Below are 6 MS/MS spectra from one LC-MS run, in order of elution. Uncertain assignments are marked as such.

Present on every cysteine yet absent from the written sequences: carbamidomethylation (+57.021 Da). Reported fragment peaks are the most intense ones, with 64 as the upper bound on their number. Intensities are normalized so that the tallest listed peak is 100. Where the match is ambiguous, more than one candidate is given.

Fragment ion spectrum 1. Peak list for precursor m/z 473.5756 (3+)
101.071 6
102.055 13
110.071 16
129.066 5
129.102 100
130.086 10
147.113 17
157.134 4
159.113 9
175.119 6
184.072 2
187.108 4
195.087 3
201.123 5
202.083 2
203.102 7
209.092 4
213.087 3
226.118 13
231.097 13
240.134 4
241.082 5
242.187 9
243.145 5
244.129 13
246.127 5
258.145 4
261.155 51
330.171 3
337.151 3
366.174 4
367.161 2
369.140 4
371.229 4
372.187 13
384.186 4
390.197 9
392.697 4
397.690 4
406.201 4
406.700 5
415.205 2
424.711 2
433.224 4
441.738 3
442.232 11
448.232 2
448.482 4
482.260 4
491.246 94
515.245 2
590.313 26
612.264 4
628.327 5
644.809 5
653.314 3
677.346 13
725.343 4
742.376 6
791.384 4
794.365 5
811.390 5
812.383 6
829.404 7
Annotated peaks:
  147.113 y1
  261.155 y2
  390.197 y3
  491.246 y4
  246.127 y4^2
  590.313 y5
  677.346 y6
  791.384 y7
  653.314 y11^2
  242.187 b2
  371.229 b3
  628.327 b5
  742.376 b6
  829.404 b7
  415.205 b7^2
  129.102 y1-H2O
  130.086 y1-NH3
  243.145 y2-H2O
  244.129 y2-NH3
  372.187 y3-H2O
  330.171 y6-H2O^2
  644.809 y11-NH3^2
  482.260 b4-H2O
  725.343 b6-NH3
  811.390 b7-H2O
  812.383 b7-NH3
  406.201 b7-H2O^2
  159.113 SV-CO internal
  184.072 NS-H2O internal
  187.108 SV internal
  201.123 VT internal
  202.083 NS internal
  203.102 TE-CO internal
  213.087 TE-H2O internal
  231.097 TE internal
  240.134 KE-H2O internal
  258.145 KE internal
  515.245 KEEQ internal
  101.071 Q immonium
  102.055 E immonium
Leading candidate: LKEEQNSVTENK
Posterior probability: 0.99
Modifications: none; Bond coverage: 10 of 11

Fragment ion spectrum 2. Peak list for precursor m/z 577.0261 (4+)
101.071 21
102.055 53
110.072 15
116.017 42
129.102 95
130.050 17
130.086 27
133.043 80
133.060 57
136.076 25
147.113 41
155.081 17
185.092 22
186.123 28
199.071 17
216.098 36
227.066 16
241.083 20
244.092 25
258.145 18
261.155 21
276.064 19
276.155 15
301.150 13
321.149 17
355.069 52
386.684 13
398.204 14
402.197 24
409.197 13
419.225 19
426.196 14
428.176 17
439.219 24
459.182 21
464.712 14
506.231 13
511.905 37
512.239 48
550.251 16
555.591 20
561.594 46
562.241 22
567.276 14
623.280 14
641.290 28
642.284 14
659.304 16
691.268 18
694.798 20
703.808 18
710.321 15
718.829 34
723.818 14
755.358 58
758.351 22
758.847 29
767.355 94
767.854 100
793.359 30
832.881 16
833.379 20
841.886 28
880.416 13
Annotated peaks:
  147.113 y1
  261.155 y2
  718.829 y12^2
  767.355 y13^2
  511.905 y13^3
  216.098 b2
  459.182 b4
  659.304 b6
  129.102 y1-H2O
  130.086 y1-NH3
  710.321 y12-NH3^2
  758.351 y13-H2O^2
  758.847 y13-NH3^2
  199.071 b2-NH3
  641.290 b6-H2O
  755.358 b7-NH3
  428.176 PSQD internal
  101.071 Q immonium
  102.055 E immonium
  110.072 H immonium
  512.239 y13^3 isotope
  767.854 y13^2 isotope
Leading candidate: SQN[Deamidated]QVTIPSQDQEHGHKENK
Posterior probability: 0.55
Not ruled out: SQNQ[Deamidated]VTIPSQDQEHGHKENK [0.30]
The peaks do not settle the modification site.

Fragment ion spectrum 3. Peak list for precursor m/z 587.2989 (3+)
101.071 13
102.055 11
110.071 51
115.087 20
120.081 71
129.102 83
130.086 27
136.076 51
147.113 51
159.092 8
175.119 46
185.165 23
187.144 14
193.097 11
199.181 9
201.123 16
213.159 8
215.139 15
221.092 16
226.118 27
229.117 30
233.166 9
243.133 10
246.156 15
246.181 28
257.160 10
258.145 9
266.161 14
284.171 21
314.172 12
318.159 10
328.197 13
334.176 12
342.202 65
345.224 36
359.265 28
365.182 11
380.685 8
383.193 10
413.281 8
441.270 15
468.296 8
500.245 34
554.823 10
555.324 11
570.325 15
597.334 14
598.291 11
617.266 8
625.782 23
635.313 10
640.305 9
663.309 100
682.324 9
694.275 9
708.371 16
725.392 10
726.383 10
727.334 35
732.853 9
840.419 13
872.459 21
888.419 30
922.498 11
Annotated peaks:
  147.113 y1
  284.171 y2
  468.296 y4
  597.334 y5
  725.392 y6
  872.459 y7
  500.245 b4
  663.309 b5
  380.685 b6^2
  888.419 b7
  129.102 y1-H2O
  130.086 y1-NH3
  266.161 y2-H2O
  708.371 y6-NH3
  120.081 b2-NH3^2
  635.313 a5
  314.172 EAL internal
  101.071 Q immonium
  102.055 E immonium
  110.071 H immonium
  136.076 Y immonium
Leading candidate: VRDEYPQFQEALHK
Posterior probability: 0.99
Modifications: none; Bond coverage: 9 of 13
Further peaks fit a co-eluting peptide: GYLISGSSYAR [z=2] - y1 175.119, b2 221.092, y2 246.156, b3 334.176, y6 640.305, y7 727.334, y8 840.419

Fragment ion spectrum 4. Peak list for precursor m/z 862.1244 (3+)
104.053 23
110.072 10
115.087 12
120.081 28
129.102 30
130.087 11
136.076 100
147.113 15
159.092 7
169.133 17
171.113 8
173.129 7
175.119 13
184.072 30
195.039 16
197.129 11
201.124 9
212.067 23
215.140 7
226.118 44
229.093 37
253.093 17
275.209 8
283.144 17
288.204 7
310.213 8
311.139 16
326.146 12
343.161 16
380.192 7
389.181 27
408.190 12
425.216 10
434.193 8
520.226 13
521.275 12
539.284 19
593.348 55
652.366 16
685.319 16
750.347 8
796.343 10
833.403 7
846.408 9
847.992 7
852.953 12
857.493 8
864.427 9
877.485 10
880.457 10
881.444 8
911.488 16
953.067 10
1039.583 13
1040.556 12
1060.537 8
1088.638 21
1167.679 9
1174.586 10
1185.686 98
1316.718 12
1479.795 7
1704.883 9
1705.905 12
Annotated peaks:
  147.113 y1
  275.209 y2
  1088.638 y9
  1185.686 y10
  593.348 y10^2
  1316.718 y11
  1479.795 y12
  852.953 y14^2
  229.093 b2
  326.146 b3
  425.216 b4
  880.457 b8
  129.102 y1-H2O
  130.087 y1-NH3
  1167.679 y10-H2O
  212.067 b2-NH3
  408.190 b4-NH3
  521.275 b5-NH3
  750.347 b7-NH3
  169.133 PV-CO internal
  197.129 PV internal
  226.118 PQ internal
  310.213 PVL internal
  343.161 LND internal
  389.181 PQY internal
  520.226 PQYM internal
  539.284 PVLND internal
  652.366 PVLNDL internal
  685.319 PPDFLD internal
  104.053 M immonium
  120.081 F immonium
  136.076 Y immonium
Leading candidate: NNPVLNDLPQYMPPDFLDLLKK
Posterior probability: 0.90
Modifications: none; Bond coverage: 10 of 21

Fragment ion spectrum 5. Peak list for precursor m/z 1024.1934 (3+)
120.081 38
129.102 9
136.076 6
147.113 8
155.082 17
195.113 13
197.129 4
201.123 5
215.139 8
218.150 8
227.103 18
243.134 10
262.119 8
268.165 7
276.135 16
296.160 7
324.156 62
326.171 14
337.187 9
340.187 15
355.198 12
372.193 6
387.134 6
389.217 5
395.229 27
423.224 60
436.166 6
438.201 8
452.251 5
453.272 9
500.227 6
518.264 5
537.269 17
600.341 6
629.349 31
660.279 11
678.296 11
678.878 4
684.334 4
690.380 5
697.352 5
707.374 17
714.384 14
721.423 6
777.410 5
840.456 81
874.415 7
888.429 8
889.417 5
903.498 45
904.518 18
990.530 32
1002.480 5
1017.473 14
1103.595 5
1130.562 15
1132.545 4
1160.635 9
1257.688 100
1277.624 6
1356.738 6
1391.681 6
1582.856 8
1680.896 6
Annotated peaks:
  147.113 y1
  218.150 y2
  537.269 y5
  707.374 y7
  903.498 y9
  452.251 y9^2
  990.530 y10
  1160.635 y12
  1257.688 y13
  629.349 y13^2
  1356.738 y14
  678.878 y14^2
  1582.856 y16
  840.456 y17^2
  243.134 b2
  518.264 b4
  678.296 b5
  1017.473 b8
  1130.562 b9
  1277.624 b10
  1391.681 b11
  129.102 y1-H2O
  201.123 y2-NH3
  372.193 b3-H2O
  660.279 b5-H2O
  215.139 a2
  155.082 PG internal
  195.113 PP internal
  197.129 VP internal
  227.103 PE internal
  262.119 FN internal
  268.165 PGL internal
  276.135 FQ internal
  324.156 PPE internal
  326.171 PEV internal
  340.187 PEL internal
  355.198 PGLS internal
  387.134 CPE internal
  389.217 LFQ internal
  423.224 PPEV internal
  436.166 FQC internal
  438.201 NPPE internal
  453.272 PELL internal
  600.341 PELLF internal
  714.384 PELLFN internal
  120.081 F immonium
Leading candidate: ELFQCPELLFNPPEVPGLSPVGLSTMAK
Posterior probability: 0.99
Modifications: only the fixed ones; Bond coverage: 17 of 27

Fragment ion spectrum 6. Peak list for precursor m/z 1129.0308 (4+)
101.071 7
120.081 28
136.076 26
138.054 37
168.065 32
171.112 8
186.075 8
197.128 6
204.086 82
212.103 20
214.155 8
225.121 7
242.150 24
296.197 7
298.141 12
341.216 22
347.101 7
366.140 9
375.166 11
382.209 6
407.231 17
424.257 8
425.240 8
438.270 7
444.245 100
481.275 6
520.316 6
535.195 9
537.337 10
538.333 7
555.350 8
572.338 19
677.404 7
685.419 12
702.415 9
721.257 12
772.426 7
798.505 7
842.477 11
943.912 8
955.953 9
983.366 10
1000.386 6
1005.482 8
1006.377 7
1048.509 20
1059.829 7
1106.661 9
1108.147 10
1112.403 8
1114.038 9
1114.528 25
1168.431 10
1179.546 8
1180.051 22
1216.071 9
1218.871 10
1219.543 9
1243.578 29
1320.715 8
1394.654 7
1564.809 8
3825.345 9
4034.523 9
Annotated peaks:
  444.245 y4
  572.338 y5
  685.419 y6
  798.505 y7
  1320.715 y11
  1564.809 y13
  1048.509 y18^2
  1114.038 y19^2
  1179.546 y20^2
  1243.578 y22^2
  242.150 b2
  341.216 b3
  555.350 b5
  702.415 b6
  1394.654 b12
  225.121 b2-NH3
  424.257 b4-H2O
  425.240 b4-NH3
  537.337 b5-H2O
  538.333 b5-NH3
  772.426 b7-NH3
  842.477 b8-H2O
  101.071 a1
  214.155 a2
  212.103 PN internal
  347.101 CGE internal
  375.166 PNY internal
  535.195 PNYC internal
  721.257 PNYCGE internal
  120.081 F immonium
  136.076 Y immonium
  1180.051 y20^2 isotope
Leading candidate: QLVTLFSAPNYCGEFDNAGAMMSVDETLMCSFQILKPAEK
Posterior probability: 0.90
Modifications: only the fixed ones; Bond coverage: 15 of 39

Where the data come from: Species of origin: Homo sapiens. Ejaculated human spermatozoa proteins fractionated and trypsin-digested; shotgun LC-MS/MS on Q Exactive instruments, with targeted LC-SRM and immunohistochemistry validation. Recorded for this sample: material: ejaculated spermatozoa. Proteins were subjected to digestion with trypsin. Frag. method: HCD.